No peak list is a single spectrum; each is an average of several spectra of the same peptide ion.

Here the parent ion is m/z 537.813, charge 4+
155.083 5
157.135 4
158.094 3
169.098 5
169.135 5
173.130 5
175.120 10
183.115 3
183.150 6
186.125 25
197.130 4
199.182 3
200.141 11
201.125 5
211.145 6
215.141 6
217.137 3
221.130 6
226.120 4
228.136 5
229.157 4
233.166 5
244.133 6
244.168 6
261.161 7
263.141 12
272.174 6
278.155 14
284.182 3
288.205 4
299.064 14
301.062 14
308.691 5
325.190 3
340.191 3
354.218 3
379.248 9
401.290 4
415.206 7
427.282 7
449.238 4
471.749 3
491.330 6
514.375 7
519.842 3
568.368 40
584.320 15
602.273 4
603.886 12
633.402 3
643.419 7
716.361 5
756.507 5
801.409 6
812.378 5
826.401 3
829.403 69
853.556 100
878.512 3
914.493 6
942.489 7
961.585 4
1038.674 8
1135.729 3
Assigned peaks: 853.556 (y7+), 829.403 (b7+), 568.368 (y10++), 186.125 (GK internal), 584.320 (b5+), 603.886 (y11++), 200.141 (a2+), 175.120 (y1+), 379.248 (y10+++), 1038.674 (y9+), 514.375 (y4+), 942.489 (b8+), 427.282 (y7++), 415.206 (b7++), 643.419 (y5+), 914.493 (a8+), 491.330 (y8++), 183.150 (PL-CO internal), 801.409 (a7+), 211.145 (PL internal), 756.507 (y6+), 812.378 (b7-NH3+), 228.136 (b2+), 169.098 (AP internal), 155.083 (PG internal), 226.120 (APG internal), 401.290 (y3+), 288.205 (y2+), 471.749 (b8++), 354.218 (APGK internal), 1135.729 (y10+), 519.842 (y9++), 158.094 (y1-NH3+), 340.191 (PLE internal)
Matches:
#1 NIRAEMNIAPGKPLELLLR [99%]
Monoisotopic mass: 2147.2249 Da
Cleavages seen: 14 of 18
Protein: Valine--tRNA ligase (valS, P07118)
Location: 809-827
Order not fixed by the main ion series: N1-I2, R3-E5, M6-N7

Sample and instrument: Material from Escherichia coli was analysed. The peptide ions were fragmented by HCD.